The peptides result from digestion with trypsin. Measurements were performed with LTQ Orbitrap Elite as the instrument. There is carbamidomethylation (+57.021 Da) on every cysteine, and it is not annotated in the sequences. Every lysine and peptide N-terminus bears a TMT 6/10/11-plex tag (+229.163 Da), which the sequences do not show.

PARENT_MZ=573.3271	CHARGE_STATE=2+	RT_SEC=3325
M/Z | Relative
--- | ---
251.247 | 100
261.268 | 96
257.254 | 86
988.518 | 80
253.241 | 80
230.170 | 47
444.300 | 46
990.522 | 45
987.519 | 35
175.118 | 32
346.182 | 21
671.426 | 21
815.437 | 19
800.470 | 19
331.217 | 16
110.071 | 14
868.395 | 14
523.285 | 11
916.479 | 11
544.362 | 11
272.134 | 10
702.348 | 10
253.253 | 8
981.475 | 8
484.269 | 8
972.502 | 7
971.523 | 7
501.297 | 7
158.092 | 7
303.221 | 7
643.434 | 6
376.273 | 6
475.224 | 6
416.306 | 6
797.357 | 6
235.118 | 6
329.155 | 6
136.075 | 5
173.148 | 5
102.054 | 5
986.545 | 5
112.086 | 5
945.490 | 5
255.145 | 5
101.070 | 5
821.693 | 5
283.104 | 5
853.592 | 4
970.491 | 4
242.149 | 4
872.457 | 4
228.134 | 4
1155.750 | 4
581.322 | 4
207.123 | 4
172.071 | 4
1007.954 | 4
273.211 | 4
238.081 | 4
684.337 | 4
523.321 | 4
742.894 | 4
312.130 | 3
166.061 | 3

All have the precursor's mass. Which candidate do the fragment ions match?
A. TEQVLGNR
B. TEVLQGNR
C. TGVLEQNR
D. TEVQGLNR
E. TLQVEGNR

E, peptide TLQVEGNR. Number of matched b and y ions: 6 for A, 6 for B, 4 for C, 4 for D and 10 for E.

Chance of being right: 0.90
Explained peaks: 101.070 = imm. Q, 102.054 = imm. E, 112.086 = imm. R-NH3, 158.092 = y1-NH3, 175.118 = y1, 230.170 = intact tag, 272.134 = y2-NH3, 303.221 = a1, 329.155 = y3-NH3, 331.217 = b1, 346.182 = y3, 416.306 = a2, 444.300 = b2, 475.224 = y4, 544.362 = a3, 643.434 = a4, 671.426 = b4, 684.337 = y6-H2O, 702.348 = y6, 800.470 = b5, 815.437 = y7, 971.523 = b7